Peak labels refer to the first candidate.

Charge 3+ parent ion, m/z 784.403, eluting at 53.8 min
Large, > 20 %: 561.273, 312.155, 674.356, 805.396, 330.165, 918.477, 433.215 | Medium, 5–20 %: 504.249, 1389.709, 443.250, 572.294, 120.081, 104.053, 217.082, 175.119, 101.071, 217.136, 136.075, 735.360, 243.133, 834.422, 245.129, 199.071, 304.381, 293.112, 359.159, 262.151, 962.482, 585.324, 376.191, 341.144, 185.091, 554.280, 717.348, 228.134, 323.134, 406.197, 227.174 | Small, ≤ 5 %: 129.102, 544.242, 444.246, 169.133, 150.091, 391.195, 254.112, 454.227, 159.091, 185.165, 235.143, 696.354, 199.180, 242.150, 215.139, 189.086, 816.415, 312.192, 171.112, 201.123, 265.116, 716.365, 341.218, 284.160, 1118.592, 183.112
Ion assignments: 175.119 y1 +R; 262.151 y2 +S; 376.191 y3 +N; 433.215 y4 +G; 504.249 y5 +A; 561.273 y6 +G; 674.356 y7 +L; 805.396 y8 +M; 918.477 y9 +L; 1118.592 y11 +SI; 1389.709 y14 +PSS; 217.082 b2 +DT; 330.165 b3 +L; 443.250 b4 +L; 572.294 b5 +E; 735.360 b6 +Y; 834.422 b7 +V; 962.482 b8 +Q; 544.242 y6-17; 199.071 b2-18; 312.155 b3-18; 554.280 b5-18; 717.348 b6-18; 816.415 b7-18; 189.086 a2; 171.112 int LG; 183.112 int SI-18; 185.091 int PS; 199.180 int LL-28; 201.123 int SI; 215.139 int TL; 227.174 int LL; 228.134 int VQ; 242.150 int LGA; 243.133 int LE; 265.116 int EY-28; 293.112 int EY; 391.195 int YVQ; 406.197 int LEY; 585.324 int PSSSIL; 101.071 immonium Q; 104.053 immonium M; 136.075 immonium Y
Candidate sequences:
1) DTLLEYVQPSSSILMLGAGNSR (confident, 99%)
PTMs: none
Formula: C101H167N27O35S
Theoretical neutral mass: 2350.1839 Da
Matched intensity: 83%
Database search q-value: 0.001
From protein: Methyltransferase type 11 domain-containing protein (PCOR1329_LOCUS35508, A0ABN9T4M2)
Position in protein: 32-53
Stretches of unproven order: D1-T2, P9-S11, S12-I13

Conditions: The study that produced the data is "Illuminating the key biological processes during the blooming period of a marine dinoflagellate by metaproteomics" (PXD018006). This one is from Prorocentrum donghaiense. Experimental condition: material: cells (field phytoplankton); setting: coastal sea, dinoflagellate bloom area; extract: tryptic peptides, high-pH reversed-phase fraction. The peptides result from digestion with trypsin. The peptide ions were fragmented by HCD; the mass spectrometer was Q Exactive HF.